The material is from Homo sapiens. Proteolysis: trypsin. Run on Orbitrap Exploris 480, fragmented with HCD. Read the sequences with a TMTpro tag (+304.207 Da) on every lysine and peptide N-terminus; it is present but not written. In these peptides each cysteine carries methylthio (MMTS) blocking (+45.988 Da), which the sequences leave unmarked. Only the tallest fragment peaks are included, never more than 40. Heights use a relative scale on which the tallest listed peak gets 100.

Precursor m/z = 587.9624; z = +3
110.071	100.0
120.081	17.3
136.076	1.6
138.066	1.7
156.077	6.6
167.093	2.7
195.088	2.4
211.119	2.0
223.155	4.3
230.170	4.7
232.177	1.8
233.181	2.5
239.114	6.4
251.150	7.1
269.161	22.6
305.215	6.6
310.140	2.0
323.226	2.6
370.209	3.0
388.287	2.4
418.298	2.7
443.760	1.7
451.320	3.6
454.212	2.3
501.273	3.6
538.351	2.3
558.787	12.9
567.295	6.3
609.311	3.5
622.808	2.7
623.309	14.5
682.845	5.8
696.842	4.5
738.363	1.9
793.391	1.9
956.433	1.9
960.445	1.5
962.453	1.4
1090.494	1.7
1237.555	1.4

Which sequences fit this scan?
CKDDEFTHL
Match probability: 0.99

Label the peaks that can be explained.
{"110.071": "immonium H", "269.161": "y2", "120.081": "immonium F", "623.309": "b5++", "558.787": "b4++", "251.150": "y2-H2O", "305.215": "cleaved tag", "239.114": "internal-TH", "696.842": "b6++", "501.273": "b3++", "370.209": "y3", "454.212": "b1", "211.119": "internal-TH-CO", "738.363": "b7-H2O++", "443.760": "b2++"}

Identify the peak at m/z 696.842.
The m/z 696.842 peak is b6++, meaning the first 6 residues (CKDDEF), charge 2+.